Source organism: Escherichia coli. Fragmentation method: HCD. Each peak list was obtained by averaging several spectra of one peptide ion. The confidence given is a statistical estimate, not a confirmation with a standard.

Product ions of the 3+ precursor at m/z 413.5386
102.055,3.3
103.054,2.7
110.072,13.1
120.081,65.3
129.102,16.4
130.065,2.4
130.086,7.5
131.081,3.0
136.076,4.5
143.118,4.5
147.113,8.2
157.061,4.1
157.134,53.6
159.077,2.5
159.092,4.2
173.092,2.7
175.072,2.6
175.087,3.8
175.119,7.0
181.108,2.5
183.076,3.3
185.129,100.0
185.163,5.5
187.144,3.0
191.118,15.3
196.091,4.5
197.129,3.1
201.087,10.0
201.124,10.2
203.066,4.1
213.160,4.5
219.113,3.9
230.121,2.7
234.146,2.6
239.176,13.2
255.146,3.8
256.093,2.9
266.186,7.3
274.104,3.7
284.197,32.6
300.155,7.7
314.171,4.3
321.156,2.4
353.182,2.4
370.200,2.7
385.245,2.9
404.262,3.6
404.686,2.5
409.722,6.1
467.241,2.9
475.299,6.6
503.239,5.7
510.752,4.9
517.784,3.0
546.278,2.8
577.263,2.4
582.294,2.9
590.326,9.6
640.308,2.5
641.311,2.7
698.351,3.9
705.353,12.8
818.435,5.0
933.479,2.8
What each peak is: 147.113 [y1], 404.262 [y3], 475.299 [y4], 590.326 [y5], 705.353 [y6], 353.182 [y6^2], 818.435 [y7], 409.722 [y7^2], 467.241 [y8^2], 510.752 [y9^2], 219.113 [b2], 129.102 [y1-18], 130.086 [y1-17], 191.118 [a2], 256.093 [internal ASD-18], 274.104 [internal ASD], 120.081 [imm F]
Peptide call: FASDLDDATRK - 99%
Modifications: none
Molecular formula: C52H83N15O20
Monoisotopic mass: 1237.5939 Da
Protein's organism: Escherichia coli